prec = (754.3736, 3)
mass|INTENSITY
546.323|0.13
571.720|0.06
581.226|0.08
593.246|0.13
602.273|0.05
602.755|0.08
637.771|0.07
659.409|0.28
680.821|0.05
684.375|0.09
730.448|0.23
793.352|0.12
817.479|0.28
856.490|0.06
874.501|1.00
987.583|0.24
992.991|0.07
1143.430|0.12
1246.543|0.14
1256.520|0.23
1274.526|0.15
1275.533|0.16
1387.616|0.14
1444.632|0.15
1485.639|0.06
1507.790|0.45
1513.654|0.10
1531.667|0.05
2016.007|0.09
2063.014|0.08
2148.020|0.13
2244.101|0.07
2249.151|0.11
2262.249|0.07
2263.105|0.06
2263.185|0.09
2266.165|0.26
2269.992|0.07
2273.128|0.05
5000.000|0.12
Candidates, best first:
#1 IYQDNHETDSALGSALQIASK - 90%
Calculated monoisotopic mass: 2260.0972 Da
Precursor mass error: +0.8 ppm
Matched intensity: 62%
Bond coverage: 8 of 20
Measured neutral mass: 2260.099 Da
Matched peaks: 546.323 y5, 659.409 y6, 730.448 y7, 817.479 y8, 874.501 y9, 987.583 y10, 992.991 y19++, 2148.020 y20, 1274.526 b11, 637.771 b11++, 1387.616 b12, 1444.632 b13, 1531.667 b14, 856.490 y9-H2O, 593.246 b10-H2O++, 1256.520 b11-H2O, 1513.654 b14-H2O, 793.352 b15-NH3++, 1275.533 b11 isotope

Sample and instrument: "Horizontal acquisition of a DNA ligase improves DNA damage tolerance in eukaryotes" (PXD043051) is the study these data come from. Species of origin: Adineta vaga. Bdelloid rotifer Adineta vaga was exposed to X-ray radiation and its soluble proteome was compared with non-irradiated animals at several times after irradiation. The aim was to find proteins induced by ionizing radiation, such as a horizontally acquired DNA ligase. The sample: material: whole animal soluble protein extract. Protein cleavage by trypsin. Instrument used: timsTOF Pro.